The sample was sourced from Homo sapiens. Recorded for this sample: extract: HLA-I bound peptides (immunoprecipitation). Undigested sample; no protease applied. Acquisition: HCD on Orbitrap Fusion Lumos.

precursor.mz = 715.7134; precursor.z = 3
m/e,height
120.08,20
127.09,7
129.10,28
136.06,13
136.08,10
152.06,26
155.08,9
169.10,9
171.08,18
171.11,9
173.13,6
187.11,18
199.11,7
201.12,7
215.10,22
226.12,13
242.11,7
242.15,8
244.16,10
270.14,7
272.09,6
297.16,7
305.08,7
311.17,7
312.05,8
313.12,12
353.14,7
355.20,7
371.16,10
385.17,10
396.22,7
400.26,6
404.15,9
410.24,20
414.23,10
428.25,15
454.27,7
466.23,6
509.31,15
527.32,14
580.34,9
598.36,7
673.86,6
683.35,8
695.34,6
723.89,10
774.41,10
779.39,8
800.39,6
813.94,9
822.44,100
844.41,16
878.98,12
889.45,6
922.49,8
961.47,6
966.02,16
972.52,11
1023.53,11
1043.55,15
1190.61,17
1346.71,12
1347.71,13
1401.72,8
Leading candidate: VDSSLPTVGVFAKATAQDNPK
Chance of being right: 0.99
Theoretical neutral mass: 2144.1113 Da; Mass error: +3.3 ppm; Share of listed intensity explained: 51%; Backbone bonds with an ion: 11 of 20; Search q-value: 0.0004; Source protein: Apoptosis-inducing factor 1, mitochondrial (AIFM1, O95831); Measured neutral mass: 2144.118 Da; Residues the ladder does not order: P6-V8, G9-V10, A14-N19, P20-K21
Fragment annotation: 822.44 is y16++ | 129.10 is y1-H2O+ | 215.10 is b2+ | 120.08 is imm(F) | 187.11 is a2+ | 1190.61 is y11+ | 966.02 is y19++ | 844.41 is y8+ | 1043.55 is y10+ | 1347.71 is y13+ iso1 | 1346.71 is y13+ | 878.98 is y17++ | 972.52 is y9+ | 1023.53 is y20++ | 244.16 is y2+ | 371.16 is b4-H2O+ | 813.94 is y16-NH3++ | 171.11 is internal PT-CO | 922.49 is y18++ | 355.20 is internal PTVG | 454.27 is internal PTVGV | 199.11 is internal PT | 201.12 is internal SL | 173.13 is internal SL-CO | 673.86 is y13++